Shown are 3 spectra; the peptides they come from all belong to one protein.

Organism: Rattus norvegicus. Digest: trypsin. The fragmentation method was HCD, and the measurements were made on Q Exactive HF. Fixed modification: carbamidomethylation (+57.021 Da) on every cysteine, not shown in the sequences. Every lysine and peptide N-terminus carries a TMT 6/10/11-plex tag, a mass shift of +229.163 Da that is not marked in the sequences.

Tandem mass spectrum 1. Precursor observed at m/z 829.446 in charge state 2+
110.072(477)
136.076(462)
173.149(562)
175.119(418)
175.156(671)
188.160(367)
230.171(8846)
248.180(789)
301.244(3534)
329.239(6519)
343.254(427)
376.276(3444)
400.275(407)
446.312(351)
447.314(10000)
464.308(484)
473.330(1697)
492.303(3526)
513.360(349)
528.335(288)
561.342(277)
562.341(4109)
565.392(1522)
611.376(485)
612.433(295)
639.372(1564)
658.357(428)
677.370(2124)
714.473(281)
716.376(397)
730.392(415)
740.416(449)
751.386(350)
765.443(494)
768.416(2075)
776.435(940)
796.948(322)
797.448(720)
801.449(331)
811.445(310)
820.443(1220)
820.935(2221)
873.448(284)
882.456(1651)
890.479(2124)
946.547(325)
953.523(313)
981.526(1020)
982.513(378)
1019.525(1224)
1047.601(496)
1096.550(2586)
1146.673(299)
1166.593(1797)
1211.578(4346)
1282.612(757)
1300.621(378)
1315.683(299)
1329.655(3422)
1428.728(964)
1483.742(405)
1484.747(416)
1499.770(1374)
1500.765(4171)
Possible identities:
1. VYFENVDDAK [confident]
Matched peaks: 447.314 -> y2, 230.171 -> whole tag, 329.239 -> b1, 1211.578 -> b8, 562.341 -> y3, 301.244 -> a1, 492.303 -> b2, 376.276 -> y1, 1329.655 -> y9, 1096.550 -> b7, 820.935 -> precursor-NH3^2+, 677.370 -> y4, 890.479 -> y6, 768.416 -> b4, 1166.593 -> y8, 882.456 -> b5, 639.372 -> b3, 1019.525 -> y7, 820.443 -> precursor-H2O^2+, 981.526 -> b6, 776.435 -> y5, 1282.612 -> b9, 611.376 -> a3, 464.308 -> a2, 136.076 -> immonium Y, 740.416 -> a4, 873.448 -> y6-NH3

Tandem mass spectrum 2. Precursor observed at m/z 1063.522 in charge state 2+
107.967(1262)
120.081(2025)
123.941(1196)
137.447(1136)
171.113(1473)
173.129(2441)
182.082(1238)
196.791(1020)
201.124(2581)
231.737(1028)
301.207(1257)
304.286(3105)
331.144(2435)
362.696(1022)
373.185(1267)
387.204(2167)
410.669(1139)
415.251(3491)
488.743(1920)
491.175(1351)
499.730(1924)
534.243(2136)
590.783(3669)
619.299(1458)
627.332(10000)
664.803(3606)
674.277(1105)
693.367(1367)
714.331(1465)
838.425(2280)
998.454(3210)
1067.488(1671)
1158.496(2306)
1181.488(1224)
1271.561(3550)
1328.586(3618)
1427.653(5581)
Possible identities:
1. ANPDPNCCLGVFGLSLY [confident]
Matched peaks: 627.332 -> b4, 1427.653 -> b11, 1328.586 -> b10, 1271.561 -> b9, 415.251 -> b2, 998.454 -> b7, 201.124 -> LS internal, 173.129 -> LS-CO internal, 331.144 -> CLG internal, 1158.496 -> b8, 838.425 -> b6, 120.081 -> immonium F, 171.113 -> LG internal, 491.175 -> CCLG internal, 301.207 -> b1, 182.082 -> y1

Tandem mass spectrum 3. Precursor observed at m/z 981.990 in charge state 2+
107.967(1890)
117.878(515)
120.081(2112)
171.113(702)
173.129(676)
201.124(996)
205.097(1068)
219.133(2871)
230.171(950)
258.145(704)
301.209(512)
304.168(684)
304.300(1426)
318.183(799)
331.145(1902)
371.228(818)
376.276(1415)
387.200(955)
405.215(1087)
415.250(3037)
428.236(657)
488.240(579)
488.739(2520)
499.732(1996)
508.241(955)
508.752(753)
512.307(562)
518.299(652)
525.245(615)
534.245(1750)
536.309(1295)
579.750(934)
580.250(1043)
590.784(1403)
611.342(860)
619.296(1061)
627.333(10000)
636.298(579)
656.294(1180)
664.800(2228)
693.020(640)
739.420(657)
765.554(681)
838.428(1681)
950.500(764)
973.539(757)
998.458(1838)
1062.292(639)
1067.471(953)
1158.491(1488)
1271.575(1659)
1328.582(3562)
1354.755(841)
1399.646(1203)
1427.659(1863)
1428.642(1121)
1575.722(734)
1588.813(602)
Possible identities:
1. ANPDPNCCLGVFGLSL [confident]
Matched peaks: 627.333 -> b4, 1328.582 -> b10, 415.250 -> b2, 219.133 -> y2, 120.081 -> immonium F, 331.145 -> CLG internal, 1427.659 -> b11, 998.458 -> b7, 838.428 -> b6, 1271.575 -> b9, 1158.491 -> b8, 536.309 -> y5, 405.215 -> FGLS internal, 205.097 -> FG internal, 201.124 -> y2-H2O, 230.171 -> whole tag, 371.228 -> y4-H2O, 318.183 -> FGL internal, 258.145 -> GLS internal, 171.113 -> LG internal, 304.168 -> GVF internal, 518.299 -> y5-H2O, 512.307 -> b3, 301.209 -> b1

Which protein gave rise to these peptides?
Transformer-2 protein homolog beta (Tra2b, P62997).

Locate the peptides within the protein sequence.
ANPDPNCCLGVFGLSL (112-127), ANPDPNCCLGVFGLSLY (112-128), VYFENVDDAK (164-173).

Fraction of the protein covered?
They cover 27 of 288 residues (9%).